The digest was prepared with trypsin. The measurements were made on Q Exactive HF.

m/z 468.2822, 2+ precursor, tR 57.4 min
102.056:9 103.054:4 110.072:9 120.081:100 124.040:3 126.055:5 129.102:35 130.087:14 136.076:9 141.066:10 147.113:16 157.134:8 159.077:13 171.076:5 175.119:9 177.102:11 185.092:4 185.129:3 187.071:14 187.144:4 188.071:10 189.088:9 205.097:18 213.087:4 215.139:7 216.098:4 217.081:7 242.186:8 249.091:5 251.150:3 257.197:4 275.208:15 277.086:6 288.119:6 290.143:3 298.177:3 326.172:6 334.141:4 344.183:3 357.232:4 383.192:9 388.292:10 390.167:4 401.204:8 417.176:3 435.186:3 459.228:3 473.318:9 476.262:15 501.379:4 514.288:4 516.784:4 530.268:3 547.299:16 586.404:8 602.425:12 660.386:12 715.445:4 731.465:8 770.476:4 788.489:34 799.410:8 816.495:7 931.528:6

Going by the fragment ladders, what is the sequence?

The 2+ precursor ion, m/z 468.2822, has neutral mass 934.550 Da.

The y series is read from the C-terminus and starts from water plus a proton (19.018):
y1 147.113: +128.095 = K
y2 275.208: +128.095 = K
y3 388.292: +113.084 = L/I
y4 501.379: +113.087 = L/I
y5 602.425: +101.046 = T
y6 731.465: +129.040 = E
y7 788.489: +57.024 = G
MH+ - last y ion: 147.07 = F

b-ion ladder, read starting at the N-terminus, from a single proton (1.007):
b2 205.097: +204.090 = a gap (could be F + G, in either order)
b3 334.141: +129.044 = E
b4 435.186: +101.045 = T

FGETIIKK matches; calculated mass 934.549 Da. The masses do not tell L from I, so that choice is not read from the ladders.

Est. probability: 99%
Interpreted peaks: {"y1": 147.113, "y2": 275.208, "y3": 388.292, "y4": 501.379, "y5": 602.425, "y6": 731.465, "y7": 788.489, "b2": 205.097, "b3": 334.141, "b4": 435.186, "y1-18": 129.102, "y1-17": 130.087, "y2-18": 257.197, "y6-18^2+": 357.232, "y7-18": 770.476, "b4-18": 417.176, "b5-18": 530.268, "a2": 177.102, "int GE-28": 159.077, "int GE": 187.071, "int TI-28": 187.144, "int TI": 215.139, "int IK": 242.186, "int GET": 288.119, "int ETI-18": 326.172, "int ETI": 344.183, "int GETI": 401.204, "Imm-E": 102.056, "Imm-F": 120.081}